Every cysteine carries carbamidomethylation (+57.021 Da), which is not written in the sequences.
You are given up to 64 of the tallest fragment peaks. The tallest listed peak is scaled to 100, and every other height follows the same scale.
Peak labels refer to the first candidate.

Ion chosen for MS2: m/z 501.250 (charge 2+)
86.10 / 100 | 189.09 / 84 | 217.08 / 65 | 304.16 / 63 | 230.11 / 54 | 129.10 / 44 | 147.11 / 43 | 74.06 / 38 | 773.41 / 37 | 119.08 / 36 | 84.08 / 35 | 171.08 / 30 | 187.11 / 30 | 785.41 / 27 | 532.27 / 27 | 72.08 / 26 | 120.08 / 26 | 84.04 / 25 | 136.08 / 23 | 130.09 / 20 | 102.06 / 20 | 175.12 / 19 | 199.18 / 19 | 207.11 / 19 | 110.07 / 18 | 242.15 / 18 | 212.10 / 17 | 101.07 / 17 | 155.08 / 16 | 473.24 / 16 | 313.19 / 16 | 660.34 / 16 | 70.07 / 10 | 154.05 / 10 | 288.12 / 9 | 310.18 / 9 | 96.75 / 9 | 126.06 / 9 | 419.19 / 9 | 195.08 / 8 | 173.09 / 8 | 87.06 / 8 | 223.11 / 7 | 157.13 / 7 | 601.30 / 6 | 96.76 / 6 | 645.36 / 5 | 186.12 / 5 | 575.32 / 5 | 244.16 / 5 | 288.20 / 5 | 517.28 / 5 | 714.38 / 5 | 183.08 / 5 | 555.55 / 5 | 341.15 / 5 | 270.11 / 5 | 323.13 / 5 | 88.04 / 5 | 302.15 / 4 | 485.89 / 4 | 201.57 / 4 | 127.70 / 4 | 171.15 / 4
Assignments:
y1	147.11
y2	310.18
y3	473.24
y4	601.30
y5	714.38
y6	785.41
b2	217.08
b3	288.12
y1-H2O	129.10
y1-NH3	130.09
b3-H2O	270.11
a2	189.09
internal-ALQ	313.19
Imm-E-H2O	84.04
Imm-K-NH3	84.08
Imm-L/I	86.10
Imm-Q	101.07
Imm-E	102.06
Imm-Y	136.08
Leading candidate: SEALQYYK - very high
PTMs: none | Intensity explained: 46% | Cleavages seen: 6 of 7 | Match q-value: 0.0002 | Protein match: Pyruvate dehydrogenase E1 component subunit alpha (TRIADDRAFT_63947, B3RY46) | Location: 56-63

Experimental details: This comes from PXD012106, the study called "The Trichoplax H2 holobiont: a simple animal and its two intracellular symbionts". The biological material was derived from Trichoplax sp. H2. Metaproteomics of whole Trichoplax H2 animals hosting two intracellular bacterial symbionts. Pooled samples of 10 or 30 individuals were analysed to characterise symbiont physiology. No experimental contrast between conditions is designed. Recorded for this sample: material: whole animals. Enzyme used for proteolysis: trypsin. Precursors were fragmented using HCD; instrument: Q Exactive.